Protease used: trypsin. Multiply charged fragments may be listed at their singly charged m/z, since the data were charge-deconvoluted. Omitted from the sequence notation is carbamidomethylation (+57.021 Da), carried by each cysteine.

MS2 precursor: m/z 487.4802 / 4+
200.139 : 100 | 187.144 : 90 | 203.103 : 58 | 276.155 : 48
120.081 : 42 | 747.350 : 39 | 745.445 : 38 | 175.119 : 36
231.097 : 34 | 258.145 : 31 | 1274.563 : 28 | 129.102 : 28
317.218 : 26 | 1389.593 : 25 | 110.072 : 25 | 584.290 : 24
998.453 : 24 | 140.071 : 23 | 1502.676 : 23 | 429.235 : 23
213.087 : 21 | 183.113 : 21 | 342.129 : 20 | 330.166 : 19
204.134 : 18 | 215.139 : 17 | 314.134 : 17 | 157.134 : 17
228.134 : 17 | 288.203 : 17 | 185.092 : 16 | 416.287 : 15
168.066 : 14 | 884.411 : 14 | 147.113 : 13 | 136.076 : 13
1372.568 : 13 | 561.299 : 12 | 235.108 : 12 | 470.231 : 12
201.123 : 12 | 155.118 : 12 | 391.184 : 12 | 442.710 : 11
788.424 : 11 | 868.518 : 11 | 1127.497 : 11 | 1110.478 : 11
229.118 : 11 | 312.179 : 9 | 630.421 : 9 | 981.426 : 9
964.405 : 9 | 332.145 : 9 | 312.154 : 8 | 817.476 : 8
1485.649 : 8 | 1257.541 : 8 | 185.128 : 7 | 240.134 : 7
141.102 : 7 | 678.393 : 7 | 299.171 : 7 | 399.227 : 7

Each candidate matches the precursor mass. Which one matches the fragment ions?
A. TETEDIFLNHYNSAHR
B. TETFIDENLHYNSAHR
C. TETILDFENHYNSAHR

C
Matches (b and y ions) = 9 for A, 8 for B and 13 for C.

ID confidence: 99%
Fragment annotation: imm. H (110.072), imm. F (120.081), imm. Y (136.076), y1 (175.119), a2 (203.103), b2-H2O (213.087), b2 (231.097), y2 (312.179), b3-H2O (314.134), b3 (332.145), y7(2+) (442.710), y5 (584.290), y6 (747.350), y7 (884.411), y8-NH3 (981.426), y8 (998.453), y9-NH3 (1110.478), y9 (1127.497), y10-NH3 (1257.541), y10 (1274.563), y11-NH3 (1372.568), y11 (1389.593), y12-NH3 (1485.649), y12 (1502.676)